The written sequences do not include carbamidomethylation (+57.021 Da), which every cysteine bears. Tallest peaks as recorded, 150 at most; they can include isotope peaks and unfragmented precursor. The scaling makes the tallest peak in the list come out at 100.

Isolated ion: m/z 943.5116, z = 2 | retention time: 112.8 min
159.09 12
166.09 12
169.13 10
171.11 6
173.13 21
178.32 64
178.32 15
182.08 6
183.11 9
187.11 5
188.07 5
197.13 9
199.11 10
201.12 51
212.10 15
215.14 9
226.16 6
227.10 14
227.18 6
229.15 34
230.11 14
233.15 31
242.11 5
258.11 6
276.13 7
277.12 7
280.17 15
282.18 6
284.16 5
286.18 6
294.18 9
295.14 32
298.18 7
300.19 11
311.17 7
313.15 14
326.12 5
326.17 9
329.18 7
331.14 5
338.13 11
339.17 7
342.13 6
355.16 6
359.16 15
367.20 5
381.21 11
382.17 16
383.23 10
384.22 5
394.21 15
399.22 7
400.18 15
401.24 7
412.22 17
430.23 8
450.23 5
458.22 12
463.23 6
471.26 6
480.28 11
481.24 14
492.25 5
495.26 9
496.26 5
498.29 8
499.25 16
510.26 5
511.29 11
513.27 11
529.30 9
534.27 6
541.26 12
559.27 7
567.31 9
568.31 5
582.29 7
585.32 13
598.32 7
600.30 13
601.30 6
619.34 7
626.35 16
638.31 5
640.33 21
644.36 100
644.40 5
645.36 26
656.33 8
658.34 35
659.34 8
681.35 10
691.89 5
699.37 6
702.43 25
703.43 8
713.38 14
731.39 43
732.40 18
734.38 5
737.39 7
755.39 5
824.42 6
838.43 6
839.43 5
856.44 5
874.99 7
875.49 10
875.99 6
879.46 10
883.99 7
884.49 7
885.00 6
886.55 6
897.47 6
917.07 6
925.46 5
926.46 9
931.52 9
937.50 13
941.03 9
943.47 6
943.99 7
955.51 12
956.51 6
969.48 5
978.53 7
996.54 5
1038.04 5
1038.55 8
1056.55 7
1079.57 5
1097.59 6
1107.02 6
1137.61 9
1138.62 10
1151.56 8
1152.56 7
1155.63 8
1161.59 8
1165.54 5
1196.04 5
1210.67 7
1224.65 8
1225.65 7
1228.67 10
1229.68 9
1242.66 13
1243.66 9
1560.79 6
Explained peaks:
ion	m/z
y7	644.36
b2	201.12
y8	731.39
b6	658.34
y2	233.15
y7 13C	645.36
b6-H2O	640.33
a2	173.13
y8 13C	732.40
PGGTV internal	412.22
y7-H2O	626.35
PGG internal	212.10
TQE internal	359.16
PSL-H2O internal	280.17
PGGT internal	313.15
y8-H2O	713.38
b9-H2O	937.50
PSLTVS internal	585.32
b12	1242.66
VTQE internal	458.22
b9	955.51
PGGTVT internal	513.27
b5-H2O	511.29
b3	300.19
b4-H2O	383.23
y13	1228.67
b11-H2O 13C	1138.62
b5	529.30
y10	931.52
b12 13C	1243.66
b11-H2O	1137.61
b2-H2O	183.11
y2-H2O	215.14
y13 13C	1229.68
b10-H2O	1038.55
b11	1155.63
b6 13C	659.34
PSLTV internal	498.29
b12-H2O	1224.65
VTQ internal	329.18
y13-H2O	1210.67
b10	1056.55
b4	401.24
b7-H2O	737.39
PSL internal	298.18
VTQ-H2O internal	311.17
b12-H2O 13C	1225.65
PSLT internal	399.22
b8-H2O	824.42
QEP internal	355.16
b9 13C	956.51
b3-H2O	282.18
VSP internal	284.16
SPG internal	242.11
b7	755.39
Candidate: TVVTQEPSLTVSPGGTVTL - secure, 99%
Chemical formula: C82H140N20O30; Calculated mass: 1885.0044 Da; Backbone bonds with an ion: 11 of 18; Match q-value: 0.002; Taxon: Homo sapiens; Cleavage: one end was not made by the enzyme

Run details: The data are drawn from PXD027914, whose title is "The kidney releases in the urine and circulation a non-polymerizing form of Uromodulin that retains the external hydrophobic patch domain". Biological source: Homo sapiens. Conditions of this sample: method: Orbitrap Fusion Lumos, chymotrypsin digest, EThcD. The digestion used chymotrypsin. MS2 fragmentation method: HCD.